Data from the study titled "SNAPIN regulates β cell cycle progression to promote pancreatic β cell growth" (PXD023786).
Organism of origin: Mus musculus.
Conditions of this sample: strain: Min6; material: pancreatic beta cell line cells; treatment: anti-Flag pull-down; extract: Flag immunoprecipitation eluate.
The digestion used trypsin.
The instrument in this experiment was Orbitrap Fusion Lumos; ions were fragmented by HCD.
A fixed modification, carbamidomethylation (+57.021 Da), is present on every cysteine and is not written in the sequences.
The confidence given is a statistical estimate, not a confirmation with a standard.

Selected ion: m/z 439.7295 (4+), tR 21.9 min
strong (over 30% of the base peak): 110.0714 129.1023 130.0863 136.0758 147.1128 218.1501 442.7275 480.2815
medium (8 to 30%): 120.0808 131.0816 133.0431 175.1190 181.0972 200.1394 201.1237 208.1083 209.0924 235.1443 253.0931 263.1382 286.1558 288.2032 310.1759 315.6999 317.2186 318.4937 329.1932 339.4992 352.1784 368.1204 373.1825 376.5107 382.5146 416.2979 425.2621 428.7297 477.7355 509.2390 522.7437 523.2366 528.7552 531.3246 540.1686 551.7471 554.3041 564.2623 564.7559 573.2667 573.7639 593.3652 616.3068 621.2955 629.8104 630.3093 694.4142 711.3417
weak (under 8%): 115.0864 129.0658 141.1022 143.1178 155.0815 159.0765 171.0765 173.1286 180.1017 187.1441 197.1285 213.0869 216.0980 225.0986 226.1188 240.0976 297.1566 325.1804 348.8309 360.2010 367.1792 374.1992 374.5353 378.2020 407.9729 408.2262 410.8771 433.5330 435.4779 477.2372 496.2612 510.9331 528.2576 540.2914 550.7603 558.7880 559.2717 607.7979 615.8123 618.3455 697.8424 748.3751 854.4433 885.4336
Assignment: QPAQRPSHCTIYVAK [secure]
PTMs: only the fixed ones; Calculated monoisotopic mass: 1754.8886 Da; Mass error: +0.2 ppm; Cleavages seen: 9 of 14; Protein: Leucine--tRNA ligase, cytoplasmic (Lars1, Q8BMJ2); Location: 930-944; Species: Mus musculus; Residues the ladder does not order: Q1-P2, Q4-H8
Explained peaks: 147.1128 (y1); 218.1501 (y2); 317.2186 (y3); 480.2815 (y4); 593.3652 (y5); 694.4142 (y6); 854.4433 (y7); 510.9331 (y13^3+); 226.1188 (b2); 297.1566 (b3); 129.1023 (y1-H2O); 130.0863 (y1-NH3); 200.1394 (y2-H2O); 201.1237 (y2-NH3); 208.1083 (b2-H2O); 209.0924 (b2-NH3); 748.3751 (b7-NH3); 374.1992 (b7-H2O^2+); 885.4336 (b8-NH3); 442.7275 (b8-H2O^2+); 522.7437 (b9-H2O^2+); 523.2366 (b9-NH3^2+); 573.2667 (b10-H2O^2+); 573.7639 (b10-NH3^2+); 629.8104 (b11-H2O^2+); 711.3417 (b12-H2O^2+); 435.4779 (precursor-NH3^4+); 225.0986 (internal-SH); 235.1443 (internal-YV-CO); 263.1382 (internal-YV); 378.2020 (internal-TIY); 110.0714 (imm(H)); 133.0431 (imm(C(cam))); 136.0758 (imm(Y)); 630.3093 (b11-H2O^2+ iso1)